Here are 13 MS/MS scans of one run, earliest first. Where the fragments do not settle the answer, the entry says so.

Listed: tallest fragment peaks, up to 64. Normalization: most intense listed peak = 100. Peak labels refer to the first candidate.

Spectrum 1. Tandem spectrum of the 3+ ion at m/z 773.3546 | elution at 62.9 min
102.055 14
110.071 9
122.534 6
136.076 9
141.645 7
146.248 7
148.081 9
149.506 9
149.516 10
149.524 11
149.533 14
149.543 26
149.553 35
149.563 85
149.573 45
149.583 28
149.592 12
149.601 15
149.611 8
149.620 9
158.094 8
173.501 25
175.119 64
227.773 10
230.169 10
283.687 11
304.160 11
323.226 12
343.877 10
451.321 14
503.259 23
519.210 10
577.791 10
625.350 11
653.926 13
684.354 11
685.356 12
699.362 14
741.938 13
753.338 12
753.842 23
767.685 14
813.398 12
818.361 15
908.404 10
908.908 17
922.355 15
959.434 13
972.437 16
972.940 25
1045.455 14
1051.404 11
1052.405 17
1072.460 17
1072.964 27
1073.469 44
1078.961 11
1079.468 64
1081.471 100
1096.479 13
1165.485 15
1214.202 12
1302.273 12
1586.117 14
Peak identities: no assignments
Top hit: no reliable match

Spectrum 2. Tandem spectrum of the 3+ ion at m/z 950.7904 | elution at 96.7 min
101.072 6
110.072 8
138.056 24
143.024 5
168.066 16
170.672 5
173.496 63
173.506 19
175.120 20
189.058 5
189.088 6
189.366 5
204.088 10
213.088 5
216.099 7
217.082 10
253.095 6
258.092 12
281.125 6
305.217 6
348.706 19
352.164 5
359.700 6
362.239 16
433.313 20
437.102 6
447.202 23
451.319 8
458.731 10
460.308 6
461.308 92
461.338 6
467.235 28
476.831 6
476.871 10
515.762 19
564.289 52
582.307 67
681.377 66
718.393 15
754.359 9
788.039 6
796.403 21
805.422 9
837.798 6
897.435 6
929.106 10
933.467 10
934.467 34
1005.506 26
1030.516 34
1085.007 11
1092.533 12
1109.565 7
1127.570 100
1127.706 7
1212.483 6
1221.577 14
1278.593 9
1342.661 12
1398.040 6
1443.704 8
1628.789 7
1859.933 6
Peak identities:
* 101.07 = imm Q
* 110.07 = imm H
* 175.12 = y1
* 189.09 = int. TS
* 216.10 = int. SQ
* 217.08 = int. SE
* 253.10 = int. HD
* 258.09 = int. PC[+57.0215]
* 305.22 = tag ion
* 352.16 = int. HDV
* 362.24 = b1
* 433.31 = a2
* 447.20 = int. PPHD
* 461.31 = b2
* 467.24 = y7++
* 515.76 = y8++
* 564.29 = y9++
* 582.31 = y4
* 681.38 = y5
* 718.39 = b4
* 796.40 = y6
* 805.42 = b5
* 933.47 = y7
* 934.47 = b6
* 1005.51 = b7
* 1030.52 = y8
* 1085.01 = b18++
* 1092.53 = b8
* 1109.57 = y9-H2O
* 1127.57 = y9
* 1221.58 = b9
* 1278.59 = b10
* 1342.66 = y11
* 1443.70 = y12
* 1628.79 = y14
Top hit: [+304.2071]-GVPC[+57.0215]SEASEGQTSQPPHDVPYFR selected as M+1, confident

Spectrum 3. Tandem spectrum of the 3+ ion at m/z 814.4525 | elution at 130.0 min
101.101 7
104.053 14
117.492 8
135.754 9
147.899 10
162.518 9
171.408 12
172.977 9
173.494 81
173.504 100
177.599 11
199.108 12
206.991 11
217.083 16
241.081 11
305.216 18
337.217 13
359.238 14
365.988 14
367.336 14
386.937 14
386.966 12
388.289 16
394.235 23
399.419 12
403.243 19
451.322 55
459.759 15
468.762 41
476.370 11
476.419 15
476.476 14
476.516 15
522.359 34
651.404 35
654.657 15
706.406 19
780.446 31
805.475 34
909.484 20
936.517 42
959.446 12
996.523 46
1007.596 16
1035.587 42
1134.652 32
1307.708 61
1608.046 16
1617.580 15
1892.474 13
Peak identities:
* 104.05 = imm M
* 199.11 = int. PT
* 217.08 = int. ES
* 305.22 = tag ion
* 394.24 = b5-H2O++
* 403.24 = b5++
* 451.32 = y1
* 459.76 = b6-H2O++
* 468.76 = b6++
* 522.36 = y2
* 651.40 = y3
* 706.41 = b4
* 780.45 = y4
* 805.48 = b5
* 909.48 = y5
* 936.52 = b6
* 996.52 = y6
* 1007.60 = a7
* 1035.59 = b7
* 1134.65 = b8
* 1307.71 = y9
Top hit: K[+304.2071]GESVMVVPTLSEEEAK[+304.2071], probable; else [+304.2071]-KGESVMVVPTLSEEEAK[+304.2071], unlikely
The site of the modification is ambiguous.

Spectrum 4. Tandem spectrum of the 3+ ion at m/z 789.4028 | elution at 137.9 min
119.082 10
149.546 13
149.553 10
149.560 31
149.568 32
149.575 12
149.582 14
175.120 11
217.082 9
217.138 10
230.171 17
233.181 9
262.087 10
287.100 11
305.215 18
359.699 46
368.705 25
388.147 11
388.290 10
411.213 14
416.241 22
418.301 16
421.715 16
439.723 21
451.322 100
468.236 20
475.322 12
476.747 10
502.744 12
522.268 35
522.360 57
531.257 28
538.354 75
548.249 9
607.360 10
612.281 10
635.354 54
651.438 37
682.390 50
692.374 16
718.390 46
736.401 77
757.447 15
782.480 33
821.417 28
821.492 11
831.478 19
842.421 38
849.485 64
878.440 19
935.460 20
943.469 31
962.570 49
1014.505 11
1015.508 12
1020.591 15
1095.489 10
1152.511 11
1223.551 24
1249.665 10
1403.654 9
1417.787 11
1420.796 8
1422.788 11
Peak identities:
* 305.22 = tag ion
* 418.30 = b1
* 451.32 = y1
* 475.32 = b2
* 538.35 = y2
* 607.36 = a3
* 635.35 = b3
* 651.44 = y3
* 692.37 = b4
* 782.48 = y4
* 821.42 = b5
* 878.44 = b6
* 935.46 = b7
* 1095.49 = b8
* 1152.51 = b9
* 1223.55 = b10
Top hit: [+304.2071]-LGC[+57.0215]GEGGC[+57.0215]GAC[+57.0215]TVMISK[+304.2071] selected as M+1, probable

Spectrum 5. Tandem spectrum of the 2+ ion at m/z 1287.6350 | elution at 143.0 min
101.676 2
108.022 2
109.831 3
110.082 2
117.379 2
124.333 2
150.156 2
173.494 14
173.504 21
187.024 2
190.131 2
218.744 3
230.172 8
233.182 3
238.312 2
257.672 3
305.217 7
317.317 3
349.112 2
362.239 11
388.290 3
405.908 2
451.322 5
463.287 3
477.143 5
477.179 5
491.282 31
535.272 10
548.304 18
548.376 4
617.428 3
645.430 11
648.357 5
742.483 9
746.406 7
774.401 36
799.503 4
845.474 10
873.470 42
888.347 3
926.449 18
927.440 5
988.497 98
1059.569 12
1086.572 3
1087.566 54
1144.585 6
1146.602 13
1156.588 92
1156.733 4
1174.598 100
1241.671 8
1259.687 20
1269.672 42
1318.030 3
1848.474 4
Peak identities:
* 305.22 = tag ion
* 451.32 = y1
* 535.27 = b2
* 548.38 = y2
* 645.43 = y3
* 648.36 = b3
* 742.48 = y4
* 799.50 = y5
* 926.45 = b5
Top hit: [+304.2071]-DDLYDPSYQDEEGPPPK[+304.2071] selected as M+1, possible; else [+304.2071]-DDLYDPTYQDDEGPPPK[+304.2071] selected as M+1, possible
The fragments do not clearly separate these candidates.

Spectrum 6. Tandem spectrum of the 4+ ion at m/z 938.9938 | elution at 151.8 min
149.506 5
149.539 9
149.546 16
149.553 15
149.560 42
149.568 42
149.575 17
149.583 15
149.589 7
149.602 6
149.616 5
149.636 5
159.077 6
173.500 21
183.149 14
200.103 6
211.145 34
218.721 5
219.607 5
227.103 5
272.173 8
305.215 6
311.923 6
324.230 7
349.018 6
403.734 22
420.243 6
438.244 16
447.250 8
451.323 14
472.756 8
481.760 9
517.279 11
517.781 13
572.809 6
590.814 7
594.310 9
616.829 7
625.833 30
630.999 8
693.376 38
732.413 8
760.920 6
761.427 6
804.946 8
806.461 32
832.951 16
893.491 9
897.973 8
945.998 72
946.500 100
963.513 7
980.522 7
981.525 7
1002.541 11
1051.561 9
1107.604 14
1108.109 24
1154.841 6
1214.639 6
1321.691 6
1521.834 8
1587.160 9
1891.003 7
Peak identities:
* 272.17 = y2
* 305.22 = tag ion
* 324.23 = int. PLL
* 420.24 = b1
* 594.31 = b3
* 631.00 = y16+++
* 693.38 = b4
* 732.41 = y11++
* 760.92 = y12++
* 761.43 = y12++ isotope
* 806.46 = b5
* 832.95 = y14++
* 893.49 = b6
* 946.00 = y16++
* 946.50 = y16++ isotope
* 980.52 = b7
* 981.53 = b7 isotope
* 1002.54 = y17++
* 1051.56 = b8
* 1107.60 = y19++
* 1108.11 = y19++ isotope
* 1321.69 = b11
* 1891.00 = y16
Top hit: [+304.2071]-DSSVLSSAQAASEPLLPEGSGPSSSQTATK[+304.2071]PR selected as M+2, probable

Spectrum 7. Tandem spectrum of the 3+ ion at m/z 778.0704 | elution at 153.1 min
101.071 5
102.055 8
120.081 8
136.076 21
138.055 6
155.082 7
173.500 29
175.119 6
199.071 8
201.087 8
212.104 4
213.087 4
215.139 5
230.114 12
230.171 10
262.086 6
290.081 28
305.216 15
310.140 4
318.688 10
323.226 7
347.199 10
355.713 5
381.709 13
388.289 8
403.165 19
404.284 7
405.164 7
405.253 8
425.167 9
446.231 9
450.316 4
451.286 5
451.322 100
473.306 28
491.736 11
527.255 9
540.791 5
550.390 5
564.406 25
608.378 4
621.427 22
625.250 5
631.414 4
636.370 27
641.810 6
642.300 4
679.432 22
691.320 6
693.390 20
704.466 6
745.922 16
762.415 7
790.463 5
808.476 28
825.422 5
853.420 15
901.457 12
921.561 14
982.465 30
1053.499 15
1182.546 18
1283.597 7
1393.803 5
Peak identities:
* 101.07 = imm Q
* 102.06 = imm E
* 136.08 = imm Y
* 201.09 = int. EA
* 212.10 = int. TQ-H2O
* 230.11 = int. TQ
* 262.09 = int. C[+57.0215]E-CO
* 290.08 = int. C[+57.0215]E
* 305.22 = tag ion
* 451.32 = y1
* 473.31 = b2
* 564.41 = y2
* 608.38 = a3
* 636.37 = b3
* 679.43 = y3
* 693.39 = b4
* 790.46 = y4-H2O
* 808.48 = y4
* 825.42 = a5
* 853.42 = b5
* 921.56 = y5
* 982.47 = b6
* 1053.50 = b7
* 1182.55 = b8
* 1283.60 = b9
Top hit: [+304.2071]-PAYGC[+57.0215]EAETQIEDIK[+304.2071], confident

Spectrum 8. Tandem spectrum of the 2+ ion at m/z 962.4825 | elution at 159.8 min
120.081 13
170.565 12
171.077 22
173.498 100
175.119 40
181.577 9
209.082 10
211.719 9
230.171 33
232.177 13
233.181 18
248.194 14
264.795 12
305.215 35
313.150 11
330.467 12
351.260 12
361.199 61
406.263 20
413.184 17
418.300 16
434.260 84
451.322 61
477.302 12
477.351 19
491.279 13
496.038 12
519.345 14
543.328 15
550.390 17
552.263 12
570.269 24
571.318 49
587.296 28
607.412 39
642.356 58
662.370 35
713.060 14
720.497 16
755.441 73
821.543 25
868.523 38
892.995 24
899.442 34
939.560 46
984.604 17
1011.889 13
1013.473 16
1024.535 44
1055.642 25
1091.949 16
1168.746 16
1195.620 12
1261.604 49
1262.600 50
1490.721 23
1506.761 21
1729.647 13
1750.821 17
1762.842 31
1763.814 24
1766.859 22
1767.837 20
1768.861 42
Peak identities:
* 120.08 = imm F
* 175.12 = y1
* 305.22 = tag ion
* 313.15 = int. PNT
* 361.20 = y2
* 406.26 = a1
* 413.18 = int. PEW
* 434.26 = b1
* 519.35 = a2
* 570.27 = y4-NH3
* 587.30 = y4
* 662.37 = b3
* 899.44 = y7
* 1013.47 = y8
* 1024.54 = b6
* 1261.60 = y10
* 1262.60 = y10 isotope
Top hit: [+304.2071]-ELDTFNPNTPEWR selected as M+1, confident

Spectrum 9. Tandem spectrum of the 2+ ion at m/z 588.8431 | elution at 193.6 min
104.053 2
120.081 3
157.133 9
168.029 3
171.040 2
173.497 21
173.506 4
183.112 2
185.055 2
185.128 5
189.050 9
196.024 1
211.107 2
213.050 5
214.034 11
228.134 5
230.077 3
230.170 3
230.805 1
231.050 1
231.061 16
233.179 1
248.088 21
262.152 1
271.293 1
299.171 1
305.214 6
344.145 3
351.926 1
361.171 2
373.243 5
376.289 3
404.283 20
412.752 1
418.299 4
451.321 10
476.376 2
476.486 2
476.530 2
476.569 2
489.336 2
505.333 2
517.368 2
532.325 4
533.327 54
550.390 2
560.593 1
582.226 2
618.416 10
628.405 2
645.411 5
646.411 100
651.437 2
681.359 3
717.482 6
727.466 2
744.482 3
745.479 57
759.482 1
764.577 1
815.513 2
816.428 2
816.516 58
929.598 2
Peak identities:
* 157.13 = int. AI-CO
* 185.13 = int. AI
* 228.13 = int. IN
* 230.08 = y2-H2O
* 231.06 = y2-NH3
* 248.09 = y2
* 299.17 = int. AIN
* 305.21 = tag ion
* 344.15 = y3-NH3
* 361.17 = y3
* 376.29 = a1
* 404.28 = b1
* 505.33 = a2
* 533.33 = b2
* 618.42 = a3
* 628.41 = b3-H2O
* 646.41 = b3
* 717.48 = a4
* 727.47 = b4-H2O
* 745.48 = b4
* 816.52 = b5
* 929.60 = b6
Top hit: [+304.2071]-VEIVAIND, confident

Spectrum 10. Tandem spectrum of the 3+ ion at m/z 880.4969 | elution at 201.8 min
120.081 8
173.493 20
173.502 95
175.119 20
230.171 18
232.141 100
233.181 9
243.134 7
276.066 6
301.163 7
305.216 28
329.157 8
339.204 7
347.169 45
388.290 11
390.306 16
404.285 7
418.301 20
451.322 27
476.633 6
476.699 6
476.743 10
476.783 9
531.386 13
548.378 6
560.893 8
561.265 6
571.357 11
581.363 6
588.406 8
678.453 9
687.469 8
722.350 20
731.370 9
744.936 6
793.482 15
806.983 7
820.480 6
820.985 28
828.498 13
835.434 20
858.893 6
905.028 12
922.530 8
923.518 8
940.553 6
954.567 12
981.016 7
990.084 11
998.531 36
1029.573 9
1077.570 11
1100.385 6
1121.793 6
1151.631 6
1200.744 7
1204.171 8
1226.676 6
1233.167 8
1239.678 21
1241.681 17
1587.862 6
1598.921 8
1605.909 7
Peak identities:
* 120.08 = imm F
* 175.12 = y1
* 232.14 = y2
* 305.22 = tag ion
* 329.16 = y3-H2O
* 339.20 = int. PAVA
* 347.17 = y3
* 390.31 = a1
* 418.30 = b1
* 531.39 = b2
* 561.27 = y5
* 678.45 = b3
* 731.37 = y7
* 793.48 = b4
* 820.99 = b9++
* 905.03 = b11++
* 922.53 = b5
* 923.52 = y15++
* 954.57 = b12++
* 981.02 = y16++
* 990.08 = b13++
* 998.53 = y10
* 1151.63 = b7
* 1204.17 = b17++
Top hit: [+304.2071]-LLFDETQGK[+304.2071]PAVAVVDN[+0.9840]GR selected as M+1, probable

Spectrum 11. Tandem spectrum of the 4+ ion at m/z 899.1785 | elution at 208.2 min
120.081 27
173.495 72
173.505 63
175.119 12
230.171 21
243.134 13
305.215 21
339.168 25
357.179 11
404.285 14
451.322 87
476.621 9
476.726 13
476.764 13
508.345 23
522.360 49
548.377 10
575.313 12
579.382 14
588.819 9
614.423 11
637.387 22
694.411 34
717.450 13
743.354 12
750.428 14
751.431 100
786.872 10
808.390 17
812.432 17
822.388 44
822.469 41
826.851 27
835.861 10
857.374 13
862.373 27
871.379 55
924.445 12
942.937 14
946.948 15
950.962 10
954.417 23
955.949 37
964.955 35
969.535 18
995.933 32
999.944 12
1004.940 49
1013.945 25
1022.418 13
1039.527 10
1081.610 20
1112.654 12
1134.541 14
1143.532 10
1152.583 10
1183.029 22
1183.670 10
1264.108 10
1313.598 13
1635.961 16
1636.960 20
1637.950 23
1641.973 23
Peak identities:
* 120.08 = imm F
* 243.13 = int. LE
* 305.22 = tag ion
* 357.18 = int. APST
* 451.32 = y1
* 476.76 = y7-NH3++
* 522.36 = y2
* 575.31 = b3-H3PO4
* 637.39 = y3
* 694.41 = y4
* 743.35 = b10-H3PO4++
* 751.43 = y5
* 786.87 = b11-H3PO4++
* 822.39 = b12-H3PO4++
* 822.47 = y6
* 826.85 = b11-H2O++
* 835.86 = b11++
* 862.37 = b12-H2O++
* 871.38 = b12++
* 924.45 = b6-H3PO4
* 954.42 = b14-H2O++
* 964.96 = b15-H3PO4++
* 969.54 = y7
* 1004.94 = b15-H2O++
* 1013.95 = b15++
* 1022.42 = b6
* 1183.03 = b19-H2O++
* 1264.11 = b21-H3PO4++
Top hit: [+304.2071]-SNS[+79.9663]FSDEREFSAPSTPTGTLEFAGGDAK[+304.2071], possible; else [+304.2071]-S[+79.9663]NSFSDEREFSAPSTPTGTLEFAGGDAK[+304.2071], unlikely; else [+304.2071]-SNSFS[+79.9663]DEREFSAPSTPTGTLEFAGGDAK[+304.2071], unlikely
The site of the modification is ambiguous.

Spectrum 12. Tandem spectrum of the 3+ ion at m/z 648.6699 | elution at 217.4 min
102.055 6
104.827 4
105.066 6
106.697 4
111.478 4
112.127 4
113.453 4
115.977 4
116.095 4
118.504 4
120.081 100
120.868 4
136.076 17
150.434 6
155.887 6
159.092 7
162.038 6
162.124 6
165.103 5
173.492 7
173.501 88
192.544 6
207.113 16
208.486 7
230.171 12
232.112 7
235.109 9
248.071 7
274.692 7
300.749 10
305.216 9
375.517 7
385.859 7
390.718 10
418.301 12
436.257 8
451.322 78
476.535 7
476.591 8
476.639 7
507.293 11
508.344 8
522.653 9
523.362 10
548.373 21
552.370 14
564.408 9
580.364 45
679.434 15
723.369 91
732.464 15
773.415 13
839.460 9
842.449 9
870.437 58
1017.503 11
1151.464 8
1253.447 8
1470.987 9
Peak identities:
* 102.06 = imm E
* 120.08 = imm F
* 207.11 = int. FS-CO
* 235.11 = int. FS
* 248.07 = int. SC[+57.0215]
* 305.22 = tag ion
* 436.26 = b1
* 451.32 = y1
* 507.29 = b2
* 580.36 = y2
* 679.43 = y3
* 723.37 = b4
* 839.46 = y4
* 870.44 = b5
* 1017.50 = b6
Top hit: [+304.2071]-MATDFFSC[+57.0215]VEK[+304.2071] selected as M+1, confident

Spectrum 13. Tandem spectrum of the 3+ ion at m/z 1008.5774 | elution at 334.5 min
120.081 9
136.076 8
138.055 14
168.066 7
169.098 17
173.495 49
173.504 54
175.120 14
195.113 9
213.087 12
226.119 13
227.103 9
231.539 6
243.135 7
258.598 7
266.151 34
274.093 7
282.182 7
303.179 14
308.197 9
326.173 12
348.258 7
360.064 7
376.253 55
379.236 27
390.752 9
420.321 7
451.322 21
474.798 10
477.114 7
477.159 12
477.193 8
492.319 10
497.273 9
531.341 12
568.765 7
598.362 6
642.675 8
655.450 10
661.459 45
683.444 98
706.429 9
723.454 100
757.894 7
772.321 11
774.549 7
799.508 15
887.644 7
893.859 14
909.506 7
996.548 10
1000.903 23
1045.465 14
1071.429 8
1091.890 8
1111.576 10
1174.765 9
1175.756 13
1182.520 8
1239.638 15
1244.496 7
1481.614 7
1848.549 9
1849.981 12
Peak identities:
* 175.12 = y1
* 266.15 = int. PPA
* 282.18 = int. PAL
* 303.18 = y2
* 308.20 = int. PPL
* 348.26 = a1
* 376.25 = b1
* 379.24 = int. LPPA
* 492.32 = int. PPALL
* 655.45 = a4
* 683.44 = b4
* 706.43 = y6-NH3
* 723.45 = y6
* 996.55 = y9
* 1111.58 = y10
* 1174.77 = b9
* 1239.64 = y11
* 1849.98 = y17
Top hit: [+304.2071]-APPLPPALLPALSQ[+0.9840]LQDSGEPPLIQR, possible; else [+304.2071]-APPLPPALLPALSQLQDSGEPPLIQR selected as M+1, possible
Deamidation and a 13C precursor both add about 1 Da.

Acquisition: Material from Mus musculus was analysed. The protease here was trypsin. The mass spectrometer used was Orbitrap Fusion, with HCD as the fragmentation method.